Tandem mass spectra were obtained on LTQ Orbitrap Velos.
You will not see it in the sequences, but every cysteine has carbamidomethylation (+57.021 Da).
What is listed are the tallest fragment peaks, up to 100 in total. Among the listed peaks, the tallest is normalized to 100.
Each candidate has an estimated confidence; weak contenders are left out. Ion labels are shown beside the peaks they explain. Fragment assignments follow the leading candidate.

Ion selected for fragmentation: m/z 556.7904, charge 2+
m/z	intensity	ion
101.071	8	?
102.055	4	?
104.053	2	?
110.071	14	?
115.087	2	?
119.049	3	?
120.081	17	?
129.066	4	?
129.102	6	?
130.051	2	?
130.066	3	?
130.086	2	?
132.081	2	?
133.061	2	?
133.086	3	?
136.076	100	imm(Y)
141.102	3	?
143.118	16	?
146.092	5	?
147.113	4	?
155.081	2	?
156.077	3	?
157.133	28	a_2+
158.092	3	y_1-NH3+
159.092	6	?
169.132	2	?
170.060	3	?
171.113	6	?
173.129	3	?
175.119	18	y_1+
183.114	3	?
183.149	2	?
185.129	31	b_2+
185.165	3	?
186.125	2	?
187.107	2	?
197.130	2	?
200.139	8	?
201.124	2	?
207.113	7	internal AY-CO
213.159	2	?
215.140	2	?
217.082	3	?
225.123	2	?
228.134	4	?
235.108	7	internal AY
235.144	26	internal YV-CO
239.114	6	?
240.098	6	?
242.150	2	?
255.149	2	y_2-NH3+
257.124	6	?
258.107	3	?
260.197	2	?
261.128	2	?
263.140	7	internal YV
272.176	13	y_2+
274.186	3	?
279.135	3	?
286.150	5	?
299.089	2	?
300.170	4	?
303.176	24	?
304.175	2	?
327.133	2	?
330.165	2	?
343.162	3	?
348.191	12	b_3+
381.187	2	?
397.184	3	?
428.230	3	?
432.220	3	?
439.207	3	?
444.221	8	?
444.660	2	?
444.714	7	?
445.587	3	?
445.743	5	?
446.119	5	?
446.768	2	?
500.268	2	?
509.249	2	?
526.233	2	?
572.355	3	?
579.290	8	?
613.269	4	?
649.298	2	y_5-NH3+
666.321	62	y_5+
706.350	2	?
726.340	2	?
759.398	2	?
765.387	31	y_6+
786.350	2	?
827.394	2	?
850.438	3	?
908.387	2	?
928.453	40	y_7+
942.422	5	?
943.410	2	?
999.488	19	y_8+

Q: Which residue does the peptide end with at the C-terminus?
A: Arginine, R.

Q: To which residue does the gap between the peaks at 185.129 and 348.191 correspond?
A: The gap is 163.062, which matches tyrosine (Y), residue mass 163.063.

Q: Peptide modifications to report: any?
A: Yes, it has phosphorylation on S7.

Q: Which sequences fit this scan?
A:
- LAYVRAS(ph)PR 95%

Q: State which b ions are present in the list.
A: b2 and b3.